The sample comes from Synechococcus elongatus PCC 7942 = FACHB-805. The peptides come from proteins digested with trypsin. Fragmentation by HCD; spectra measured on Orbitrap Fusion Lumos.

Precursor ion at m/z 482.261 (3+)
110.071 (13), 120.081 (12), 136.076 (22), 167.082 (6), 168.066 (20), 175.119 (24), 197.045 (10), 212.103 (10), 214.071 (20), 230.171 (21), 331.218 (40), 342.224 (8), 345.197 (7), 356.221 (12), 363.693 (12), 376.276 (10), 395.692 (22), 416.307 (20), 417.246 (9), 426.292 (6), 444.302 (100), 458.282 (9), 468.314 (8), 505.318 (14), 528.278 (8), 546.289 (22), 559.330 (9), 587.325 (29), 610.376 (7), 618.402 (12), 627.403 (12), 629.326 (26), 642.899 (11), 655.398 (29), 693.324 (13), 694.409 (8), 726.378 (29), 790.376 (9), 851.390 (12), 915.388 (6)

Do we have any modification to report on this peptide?
Yes, the following: a TMT 6/10/11-plex tag on the N-terminus and oxidation on M6.

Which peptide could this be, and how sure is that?
(tmt)-TIPNPM(ox)ELER
Confidence: 99%

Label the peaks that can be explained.
ion	m/z
y1	175.119
PN internal	212.103
cleaved tag	230.171
b1	331.218
y6-CH4SO²⁺	363.693
y6²⁺	395.692
a2	416.307
y3	417.246
b2-H2O	426.292
b2	444.302
y4-H2O	528.278
y4	546.289
a4	627.403
y5-CH4SO	629.326
b4	655.398
y5	693.324
y6-CH4SO	726.378
y6	790.376

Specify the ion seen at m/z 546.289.
You are looking at y4 at m/z 546.289, which corresponds to the last 4 residues (ELER), charge 1+.